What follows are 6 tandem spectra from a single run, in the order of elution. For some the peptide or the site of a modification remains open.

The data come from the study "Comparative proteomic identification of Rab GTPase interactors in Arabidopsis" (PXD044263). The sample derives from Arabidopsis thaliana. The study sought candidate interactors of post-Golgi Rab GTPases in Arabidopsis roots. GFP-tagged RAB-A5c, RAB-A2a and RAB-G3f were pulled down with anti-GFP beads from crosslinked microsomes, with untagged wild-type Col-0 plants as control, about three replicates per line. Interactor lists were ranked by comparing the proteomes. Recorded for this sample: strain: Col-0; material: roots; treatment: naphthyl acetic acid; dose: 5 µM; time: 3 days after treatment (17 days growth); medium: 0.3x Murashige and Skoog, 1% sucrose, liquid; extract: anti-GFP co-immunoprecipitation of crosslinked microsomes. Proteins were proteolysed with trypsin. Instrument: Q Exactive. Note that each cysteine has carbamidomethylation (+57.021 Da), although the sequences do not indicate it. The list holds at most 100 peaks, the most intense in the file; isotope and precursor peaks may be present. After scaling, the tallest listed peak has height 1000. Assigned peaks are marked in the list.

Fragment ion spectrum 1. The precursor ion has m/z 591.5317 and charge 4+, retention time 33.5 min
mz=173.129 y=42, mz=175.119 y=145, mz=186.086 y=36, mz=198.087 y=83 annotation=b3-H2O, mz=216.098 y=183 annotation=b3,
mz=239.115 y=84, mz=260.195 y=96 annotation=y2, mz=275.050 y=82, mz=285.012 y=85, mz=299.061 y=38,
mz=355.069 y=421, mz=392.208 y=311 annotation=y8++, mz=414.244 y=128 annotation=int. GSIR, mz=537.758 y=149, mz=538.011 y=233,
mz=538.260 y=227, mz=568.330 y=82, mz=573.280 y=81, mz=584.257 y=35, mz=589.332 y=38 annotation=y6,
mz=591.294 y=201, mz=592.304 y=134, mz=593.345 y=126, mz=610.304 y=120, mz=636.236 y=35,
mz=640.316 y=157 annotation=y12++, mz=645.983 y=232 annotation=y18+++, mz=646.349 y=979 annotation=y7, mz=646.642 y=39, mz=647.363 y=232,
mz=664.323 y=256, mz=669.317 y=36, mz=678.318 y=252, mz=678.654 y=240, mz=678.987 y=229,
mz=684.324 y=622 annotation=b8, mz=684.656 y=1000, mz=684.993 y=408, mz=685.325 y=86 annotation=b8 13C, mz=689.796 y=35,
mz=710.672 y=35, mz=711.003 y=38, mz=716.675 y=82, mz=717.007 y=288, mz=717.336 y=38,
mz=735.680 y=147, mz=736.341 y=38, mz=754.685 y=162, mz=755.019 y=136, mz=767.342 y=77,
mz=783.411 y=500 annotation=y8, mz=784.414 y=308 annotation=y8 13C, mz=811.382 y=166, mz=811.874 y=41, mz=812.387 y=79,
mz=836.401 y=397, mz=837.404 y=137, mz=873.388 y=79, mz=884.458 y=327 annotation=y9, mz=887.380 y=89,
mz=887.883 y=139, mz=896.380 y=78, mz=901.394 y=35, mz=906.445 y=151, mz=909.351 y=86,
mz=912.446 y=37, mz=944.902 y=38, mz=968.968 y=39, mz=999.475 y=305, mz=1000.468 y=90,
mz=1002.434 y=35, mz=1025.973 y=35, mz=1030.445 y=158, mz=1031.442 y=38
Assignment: TGGPNGSIRNEEEHTHGANSGLK at M+1 [fairly high]
Share of listed intensity explained: 33%

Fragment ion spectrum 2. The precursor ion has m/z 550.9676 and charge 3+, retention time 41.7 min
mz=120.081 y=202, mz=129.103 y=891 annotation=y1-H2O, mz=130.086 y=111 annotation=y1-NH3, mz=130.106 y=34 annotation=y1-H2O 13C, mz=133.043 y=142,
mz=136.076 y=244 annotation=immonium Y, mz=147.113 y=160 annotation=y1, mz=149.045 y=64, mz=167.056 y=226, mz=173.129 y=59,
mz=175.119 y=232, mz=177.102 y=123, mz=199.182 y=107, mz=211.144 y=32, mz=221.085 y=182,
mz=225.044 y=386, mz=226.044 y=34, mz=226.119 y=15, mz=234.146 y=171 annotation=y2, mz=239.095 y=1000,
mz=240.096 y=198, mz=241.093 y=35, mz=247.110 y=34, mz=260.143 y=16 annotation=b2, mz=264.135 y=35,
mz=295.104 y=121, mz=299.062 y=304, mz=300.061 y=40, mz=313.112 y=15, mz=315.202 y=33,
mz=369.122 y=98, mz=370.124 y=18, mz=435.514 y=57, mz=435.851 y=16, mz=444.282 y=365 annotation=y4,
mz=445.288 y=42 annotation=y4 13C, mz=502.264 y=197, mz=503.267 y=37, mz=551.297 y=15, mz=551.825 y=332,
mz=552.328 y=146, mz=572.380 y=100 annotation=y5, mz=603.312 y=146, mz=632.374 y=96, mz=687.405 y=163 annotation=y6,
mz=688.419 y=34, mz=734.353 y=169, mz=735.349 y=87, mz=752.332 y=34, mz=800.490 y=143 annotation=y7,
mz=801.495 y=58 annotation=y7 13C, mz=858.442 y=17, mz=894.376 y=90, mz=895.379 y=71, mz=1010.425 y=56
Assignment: MKQYSNVLDKPLSK [high]
Precursor error: -0.1 ppm; Share of listed intensity explained: 32%; Organism: Arabidopsis thaliana

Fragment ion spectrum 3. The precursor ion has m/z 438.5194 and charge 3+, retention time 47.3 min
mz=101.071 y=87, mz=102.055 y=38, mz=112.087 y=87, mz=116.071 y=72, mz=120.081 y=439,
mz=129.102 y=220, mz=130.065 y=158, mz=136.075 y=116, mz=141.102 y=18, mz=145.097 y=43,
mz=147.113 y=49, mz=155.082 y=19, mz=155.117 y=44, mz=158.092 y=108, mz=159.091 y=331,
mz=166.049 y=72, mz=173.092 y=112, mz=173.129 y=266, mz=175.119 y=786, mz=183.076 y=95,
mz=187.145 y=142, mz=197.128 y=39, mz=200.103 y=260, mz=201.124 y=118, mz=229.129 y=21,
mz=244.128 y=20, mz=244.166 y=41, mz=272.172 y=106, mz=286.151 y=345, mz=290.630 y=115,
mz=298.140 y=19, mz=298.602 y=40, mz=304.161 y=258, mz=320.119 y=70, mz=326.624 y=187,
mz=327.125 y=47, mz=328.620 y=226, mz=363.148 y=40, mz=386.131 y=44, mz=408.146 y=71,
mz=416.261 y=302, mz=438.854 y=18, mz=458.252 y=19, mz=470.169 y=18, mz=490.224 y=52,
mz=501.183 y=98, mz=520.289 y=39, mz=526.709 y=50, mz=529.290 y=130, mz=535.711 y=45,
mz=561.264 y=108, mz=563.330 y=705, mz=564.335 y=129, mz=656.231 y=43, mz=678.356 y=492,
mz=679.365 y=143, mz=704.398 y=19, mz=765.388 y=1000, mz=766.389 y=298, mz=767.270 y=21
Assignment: no reliable match

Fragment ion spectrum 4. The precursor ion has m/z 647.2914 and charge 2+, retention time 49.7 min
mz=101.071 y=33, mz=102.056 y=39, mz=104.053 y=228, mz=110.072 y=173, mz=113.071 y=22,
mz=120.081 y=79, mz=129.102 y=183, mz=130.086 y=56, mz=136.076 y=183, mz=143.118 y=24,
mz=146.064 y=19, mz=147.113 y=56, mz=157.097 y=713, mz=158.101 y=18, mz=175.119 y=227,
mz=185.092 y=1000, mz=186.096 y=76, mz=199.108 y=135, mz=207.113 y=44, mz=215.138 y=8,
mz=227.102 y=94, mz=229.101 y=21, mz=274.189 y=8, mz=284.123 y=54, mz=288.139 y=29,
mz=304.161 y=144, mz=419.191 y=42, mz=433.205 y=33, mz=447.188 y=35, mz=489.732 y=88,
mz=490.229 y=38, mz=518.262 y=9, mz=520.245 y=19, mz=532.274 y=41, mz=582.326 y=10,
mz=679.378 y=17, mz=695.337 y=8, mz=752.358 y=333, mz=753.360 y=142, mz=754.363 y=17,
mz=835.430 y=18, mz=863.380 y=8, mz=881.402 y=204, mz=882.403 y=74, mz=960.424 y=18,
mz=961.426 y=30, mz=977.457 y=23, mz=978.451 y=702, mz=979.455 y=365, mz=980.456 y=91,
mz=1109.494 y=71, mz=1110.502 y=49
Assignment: unassigned

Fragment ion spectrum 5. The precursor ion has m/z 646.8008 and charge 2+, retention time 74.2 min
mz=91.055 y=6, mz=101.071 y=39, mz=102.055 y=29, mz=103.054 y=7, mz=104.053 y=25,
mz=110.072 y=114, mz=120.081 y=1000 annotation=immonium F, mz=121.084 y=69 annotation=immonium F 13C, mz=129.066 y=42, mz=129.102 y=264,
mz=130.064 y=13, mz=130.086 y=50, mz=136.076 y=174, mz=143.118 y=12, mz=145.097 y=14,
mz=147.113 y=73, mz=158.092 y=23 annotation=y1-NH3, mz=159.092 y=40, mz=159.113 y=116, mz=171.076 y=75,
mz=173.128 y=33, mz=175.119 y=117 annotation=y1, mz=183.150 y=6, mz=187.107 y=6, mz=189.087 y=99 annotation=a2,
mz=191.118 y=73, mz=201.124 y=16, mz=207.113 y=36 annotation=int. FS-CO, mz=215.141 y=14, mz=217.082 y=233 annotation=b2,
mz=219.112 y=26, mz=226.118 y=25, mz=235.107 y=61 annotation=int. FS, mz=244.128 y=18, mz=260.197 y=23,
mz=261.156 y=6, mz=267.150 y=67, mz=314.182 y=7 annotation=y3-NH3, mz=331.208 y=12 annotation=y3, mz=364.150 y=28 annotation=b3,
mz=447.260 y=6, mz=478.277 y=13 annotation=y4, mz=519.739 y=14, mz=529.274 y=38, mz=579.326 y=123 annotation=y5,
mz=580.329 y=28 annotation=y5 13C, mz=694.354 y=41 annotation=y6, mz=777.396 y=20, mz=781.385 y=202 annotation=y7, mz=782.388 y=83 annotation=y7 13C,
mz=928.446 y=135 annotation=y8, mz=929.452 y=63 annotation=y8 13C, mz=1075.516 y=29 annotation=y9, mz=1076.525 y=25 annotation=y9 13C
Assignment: TDFFSDTFGVR at M+1 [fairly high]
Share of listed intensity explained: 62%

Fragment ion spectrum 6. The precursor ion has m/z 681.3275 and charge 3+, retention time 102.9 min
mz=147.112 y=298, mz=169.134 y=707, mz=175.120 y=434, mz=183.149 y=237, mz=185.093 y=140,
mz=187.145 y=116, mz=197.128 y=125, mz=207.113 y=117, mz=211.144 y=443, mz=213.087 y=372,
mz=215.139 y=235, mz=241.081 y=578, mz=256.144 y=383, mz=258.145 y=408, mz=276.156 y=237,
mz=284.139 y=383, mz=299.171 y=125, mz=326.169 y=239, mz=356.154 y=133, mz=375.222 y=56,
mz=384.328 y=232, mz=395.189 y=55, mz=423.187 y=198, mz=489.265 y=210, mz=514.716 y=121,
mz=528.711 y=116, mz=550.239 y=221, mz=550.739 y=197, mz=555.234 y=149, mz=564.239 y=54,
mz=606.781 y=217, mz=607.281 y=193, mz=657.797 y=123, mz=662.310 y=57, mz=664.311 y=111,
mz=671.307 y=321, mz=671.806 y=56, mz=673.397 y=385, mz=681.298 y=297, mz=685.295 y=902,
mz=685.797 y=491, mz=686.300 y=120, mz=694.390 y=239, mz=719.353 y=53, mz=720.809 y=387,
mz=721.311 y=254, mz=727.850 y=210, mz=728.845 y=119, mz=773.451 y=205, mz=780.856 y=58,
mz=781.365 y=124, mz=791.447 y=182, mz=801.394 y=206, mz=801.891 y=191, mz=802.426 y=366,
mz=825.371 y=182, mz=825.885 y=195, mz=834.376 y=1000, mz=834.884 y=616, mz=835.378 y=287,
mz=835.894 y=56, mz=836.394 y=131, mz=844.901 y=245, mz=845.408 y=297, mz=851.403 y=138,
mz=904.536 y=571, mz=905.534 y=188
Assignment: unidentified